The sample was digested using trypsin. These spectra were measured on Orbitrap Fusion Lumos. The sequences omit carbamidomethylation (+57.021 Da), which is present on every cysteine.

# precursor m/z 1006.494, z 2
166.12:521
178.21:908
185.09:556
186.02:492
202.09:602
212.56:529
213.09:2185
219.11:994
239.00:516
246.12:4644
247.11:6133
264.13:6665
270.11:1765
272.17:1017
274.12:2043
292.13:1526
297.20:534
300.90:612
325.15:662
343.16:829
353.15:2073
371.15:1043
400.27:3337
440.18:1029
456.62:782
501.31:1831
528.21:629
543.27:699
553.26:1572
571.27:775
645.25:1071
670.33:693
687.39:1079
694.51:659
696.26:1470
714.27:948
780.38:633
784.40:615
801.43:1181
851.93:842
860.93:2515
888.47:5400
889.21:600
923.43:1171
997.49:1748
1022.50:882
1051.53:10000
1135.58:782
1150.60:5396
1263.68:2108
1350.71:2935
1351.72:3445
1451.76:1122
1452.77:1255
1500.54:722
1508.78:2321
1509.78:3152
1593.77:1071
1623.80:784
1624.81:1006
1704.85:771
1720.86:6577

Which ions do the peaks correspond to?
y(3) 400.27 | y(4) 501.31 | y(5) 687.39 | y(6) 801.43 | y(7) 888.47 | y(8) 1051.53 | y(9) 1150.60 | y(10) 1263.68 | y(11) 1350.71 | y(12) 1451.76 | y(13) 1508.78 | y(14) 1623.80 | y(15) 1720.86 | y(15)^2 860.93 | b(2) 292.13 | y(6)-NH3 784.40 | y(15)-H2O^2 851.93 | b(2)-H2O 274.12 | b(6)-NH3 645.25 | a(2) 264.13 | parent-H2O^2 997.49 | internal-PD-CO 185.09 | internal-PD 213.09 | internal-PDG 270.11 | internal-PDGT 371.15 | internal-PDGTSL 571.27 | y(11)+i 1351.72 | y(12)+i 1452.77 | y(13)+i 1509.78 | y(14)+i 1624.81

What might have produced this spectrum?
#1 QYPDGTSLVYSNWTPRK (confident)

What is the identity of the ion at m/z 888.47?
The ion observed at m/z 888.47 is y(7). It represents the last 7 residues (SNWTPRK), charge 1+.

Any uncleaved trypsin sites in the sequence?
missed=1; after R16.

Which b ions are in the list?
b2.